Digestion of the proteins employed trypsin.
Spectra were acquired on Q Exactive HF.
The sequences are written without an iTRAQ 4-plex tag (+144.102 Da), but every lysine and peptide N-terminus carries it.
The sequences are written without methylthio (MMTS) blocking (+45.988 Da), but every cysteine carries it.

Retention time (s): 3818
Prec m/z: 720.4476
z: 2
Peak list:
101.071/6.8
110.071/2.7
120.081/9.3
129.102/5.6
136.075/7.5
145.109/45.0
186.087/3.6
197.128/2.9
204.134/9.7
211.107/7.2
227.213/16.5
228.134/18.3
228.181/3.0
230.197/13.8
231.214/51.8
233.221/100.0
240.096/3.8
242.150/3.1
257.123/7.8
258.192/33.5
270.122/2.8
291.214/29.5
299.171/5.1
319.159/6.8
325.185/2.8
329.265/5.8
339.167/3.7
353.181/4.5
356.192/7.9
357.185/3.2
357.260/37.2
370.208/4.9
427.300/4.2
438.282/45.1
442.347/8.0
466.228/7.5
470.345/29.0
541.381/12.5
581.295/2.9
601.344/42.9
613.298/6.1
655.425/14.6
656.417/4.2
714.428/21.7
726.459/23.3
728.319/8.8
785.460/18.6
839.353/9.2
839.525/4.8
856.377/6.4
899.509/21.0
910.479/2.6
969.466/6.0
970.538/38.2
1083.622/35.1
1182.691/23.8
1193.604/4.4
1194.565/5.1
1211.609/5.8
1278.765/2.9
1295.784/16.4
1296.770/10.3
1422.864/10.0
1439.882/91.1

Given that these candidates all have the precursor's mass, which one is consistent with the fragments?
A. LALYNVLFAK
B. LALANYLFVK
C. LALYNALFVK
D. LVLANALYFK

D
Matched b and y ions per candidate: 3 for A, 3 for B, 3 for C and 15 for D.

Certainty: 0.98
Peaks accounted for: imm. F = 120.081 | imm. Y = 136.075 | tag ion = 145.109 | int(AN) = 186.087 | a1 = 230.197 | int(ANA) = 257.123 | b1 = 258.192 | y1 = 291.214 | int(LAN) = 299.171 | a2 = 329.265 | b2 = 357.260 | int(LANA) = 370.208 | y2 = 438.282 | a3 = 442.347 | b3 = 470.345 | b4 = 541.381 | y3 = 601.344 | b5 = 655.425 | y4 = 714.428 | b6 = 726.459 | y5 = 785.460 | y6 = 899.509 | y7 = 970.538 | y8 = 1083.622 | y9 = 1182.691 | precursor = 1439.882